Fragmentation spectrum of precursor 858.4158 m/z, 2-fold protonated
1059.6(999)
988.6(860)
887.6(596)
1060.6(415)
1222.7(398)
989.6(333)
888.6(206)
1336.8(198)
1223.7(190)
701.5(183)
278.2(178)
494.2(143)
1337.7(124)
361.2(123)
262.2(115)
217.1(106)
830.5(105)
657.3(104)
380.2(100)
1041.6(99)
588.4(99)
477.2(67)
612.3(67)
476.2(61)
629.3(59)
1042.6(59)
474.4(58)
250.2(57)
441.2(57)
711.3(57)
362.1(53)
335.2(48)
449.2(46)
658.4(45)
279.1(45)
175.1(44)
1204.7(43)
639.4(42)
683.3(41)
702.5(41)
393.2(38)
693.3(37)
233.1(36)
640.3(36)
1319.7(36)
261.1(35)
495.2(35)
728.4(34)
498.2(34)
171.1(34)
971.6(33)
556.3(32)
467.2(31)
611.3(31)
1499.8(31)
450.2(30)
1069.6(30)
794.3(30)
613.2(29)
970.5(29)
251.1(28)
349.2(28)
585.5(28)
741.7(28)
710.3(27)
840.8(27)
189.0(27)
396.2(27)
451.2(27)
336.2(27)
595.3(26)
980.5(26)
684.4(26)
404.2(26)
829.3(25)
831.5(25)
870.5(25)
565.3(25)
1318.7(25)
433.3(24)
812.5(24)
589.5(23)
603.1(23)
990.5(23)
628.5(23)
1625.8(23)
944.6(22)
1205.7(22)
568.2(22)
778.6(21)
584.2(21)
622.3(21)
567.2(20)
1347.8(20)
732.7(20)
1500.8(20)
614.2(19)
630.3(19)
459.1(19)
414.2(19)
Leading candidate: TDYNYATGELNIVSR - near certain, 99%
Chemical formula: C74H114N20O27
Peak annotations: y1 at 175.1; y2 at 262.2; y3 at 361.2; y4 at 474.4; y5 at 588.4; y6 at 701.5; y7 at 830.5; y8 at 887.6; y9 at 988.6; y10 at 1059.6; y11 at 1222.7; y12 at 1336.8; y13 at 1499.8; b2 at 217.1; b3 at 380.2; b4 at 494.2; b5 at 657.3; b6 at 728.4; y8-NH3 at 870.5; y9-H2O at 970.5; y9-NH3 at 971.6; y10-H2O at 1041.6; y11-H2O at 1204.7; y12-H2O at 1318.7; y12-NH3 at 1319.7; b4-H2O at 476.2; b4-NH3 at 477.2; b5-H2O at 639.4; b6-H2O at 710.3; b6-NH3 at 711.3; a5 at 629.3; b4 13C at 495.2; y5 13C at 589.5; b5 13C at 658.4; y6 13C at 702.5; y7 13C at 831.5; y8 13C at 888.6; y9 13C at 989.6; y10 13C at 1060.6; y11 13C at 1223.7; y12 13C at 1337.7; y13 13C at 1500.8

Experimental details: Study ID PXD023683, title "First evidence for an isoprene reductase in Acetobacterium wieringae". The sample: organism: enrichment culture (Acetobacterium wieringae and Comamonas sp.); material: cells; medium: H2/bicarbonate minimal medium; treatment: isoprene; time: 10 days. Protease: trypsin. Instrument: Orbitrap Fusion Lumos; fragmentation: HCD. The fragment scans are low resolution (about ±0.5 m/z).